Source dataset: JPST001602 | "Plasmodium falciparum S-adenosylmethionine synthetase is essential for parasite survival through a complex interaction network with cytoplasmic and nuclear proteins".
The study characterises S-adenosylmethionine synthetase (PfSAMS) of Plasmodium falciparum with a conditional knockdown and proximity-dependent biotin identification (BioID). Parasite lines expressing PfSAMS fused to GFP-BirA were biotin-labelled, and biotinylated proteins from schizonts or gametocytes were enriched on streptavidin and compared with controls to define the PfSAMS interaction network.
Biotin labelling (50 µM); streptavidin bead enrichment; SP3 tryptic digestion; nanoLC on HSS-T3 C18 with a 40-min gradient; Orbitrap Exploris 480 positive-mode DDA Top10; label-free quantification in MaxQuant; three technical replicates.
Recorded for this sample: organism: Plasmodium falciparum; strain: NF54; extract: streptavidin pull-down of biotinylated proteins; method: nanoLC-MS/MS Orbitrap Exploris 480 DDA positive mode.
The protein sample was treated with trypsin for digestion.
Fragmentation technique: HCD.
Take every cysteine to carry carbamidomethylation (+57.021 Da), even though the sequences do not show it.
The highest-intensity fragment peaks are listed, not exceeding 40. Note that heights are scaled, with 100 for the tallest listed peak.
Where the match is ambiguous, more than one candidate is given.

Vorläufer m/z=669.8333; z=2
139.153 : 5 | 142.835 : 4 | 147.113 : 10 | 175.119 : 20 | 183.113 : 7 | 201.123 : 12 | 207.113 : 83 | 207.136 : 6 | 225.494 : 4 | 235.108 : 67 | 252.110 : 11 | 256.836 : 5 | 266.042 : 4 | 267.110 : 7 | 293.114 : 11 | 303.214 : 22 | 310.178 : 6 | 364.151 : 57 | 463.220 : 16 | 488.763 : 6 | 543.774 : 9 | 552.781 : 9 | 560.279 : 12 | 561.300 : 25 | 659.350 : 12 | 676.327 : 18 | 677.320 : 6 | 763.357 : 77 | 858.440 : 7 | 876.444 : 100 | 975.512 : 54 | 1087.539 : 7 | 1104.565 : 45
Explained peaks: 175.119 is y1, 303.214 is y2, 561.300 is y4, 676.327 is y5, 763.357 is y6, 876.444 is y7, 975.512 is y8, 1104.565 is y9, 552.781 is y9++, 235.108 is b2, 364.151 is b3, 463.220 is b4, 858.440 is y7-H2O, 543.774 is y9-H2O++, 207.113 is a2, 183.113 is internal LS-H2O, 201.123 is internal LS, 293.114 is internal YE
Possible sequences:
* AYEVLSDEEKR [99%]
Modifications: none | Formula: C57H91N15O22 | Error: +4.3 ppm | Share of listed intensity explained: 86% | Bond coverage: 8 of 10 | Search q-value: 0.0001 | Measured neutral mass: 1337.652 Da